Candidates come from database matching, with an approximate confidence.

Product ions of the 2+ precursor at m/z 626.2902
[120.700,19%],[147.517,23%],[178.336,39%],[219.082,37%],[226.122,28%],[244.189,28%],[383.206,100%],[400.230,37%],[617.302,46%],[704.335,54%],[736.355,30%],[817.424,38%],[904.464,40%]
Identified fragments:
- y6, 617.302
- y7, 704.335
- y8, 817.424
- y9, 904.464
- b2, 219.082
Sequence: M(+15.99)AESLSGGEAQR
Confidence in the match: high
Modified residues: oxidation on M1 | Chemical formula: C48H82N16O21S | Matched intensity: 41% | Bond coverage: 5 of 11 | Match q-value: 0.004 | Precursor neutral mass: 1250.566 Da | Stretches of unproven order: M1-A2, G7-R12

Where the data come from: The proteins were cleaved with trypsin. Fragmentation: HCD; instrument: Orbitrap Fusion Lumos.